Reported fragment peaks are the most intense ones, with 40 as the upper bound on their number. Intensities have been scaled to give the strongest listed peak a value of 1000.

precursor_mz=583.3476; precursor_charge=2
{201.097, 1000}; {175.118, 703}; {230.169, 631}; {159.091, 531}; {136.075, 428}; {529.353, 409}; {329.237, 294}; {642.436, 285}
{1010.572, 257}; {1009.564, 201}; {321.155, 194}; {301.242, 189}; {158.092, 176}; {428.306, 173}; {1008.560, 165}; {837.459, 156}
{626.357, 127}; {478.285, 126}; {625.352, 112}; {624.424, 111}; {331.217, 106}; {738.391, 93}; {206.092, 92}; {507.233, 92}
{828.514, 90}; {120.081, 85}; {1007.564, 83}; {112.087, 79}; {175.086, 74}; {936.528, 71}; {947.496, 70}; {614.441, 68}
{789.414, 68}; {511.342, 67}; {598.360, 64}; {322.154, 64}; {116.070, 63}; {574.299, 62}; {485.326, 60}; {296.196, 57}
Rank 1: [TMT6plex]-VVTLWYR
Match confidence: 99%
Mods: a TMT 6/10/11-plex tag on the N-terminus
Calculated monoisotopic mass: 1164.6858 Da
Bonds covered: 6 of 6
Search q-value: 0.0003
Order not fixed by the main ion series: none
Assignments: 175.118 [y1]; 230.169 [whole tag]; 159.091 [immonium W]; 136.075 [immonium Y]; 529.353 [b3]; 329.237 [b1]; 642.436 [b4]; 321.155 [y2-NH3]; 301.242 [a1]; 158.092 [y1-NH3]; 428.306 [b2]; 837.459 [y6]; 624.424 [b4-H2O]; 738.391 [y5]; 507.233 [y3-NH3]; 828.514 [b5]; 112.087 [immonium R-NH3]; 614.441 [a4]; 511.342 [b3-H2O]

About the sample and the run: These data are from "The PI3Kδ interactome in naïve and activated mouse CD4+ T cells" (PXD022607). Species of origin: Mus musculus. Digested with trypsin. Data were collected with HCD fragmentation on Q Exactive Plus.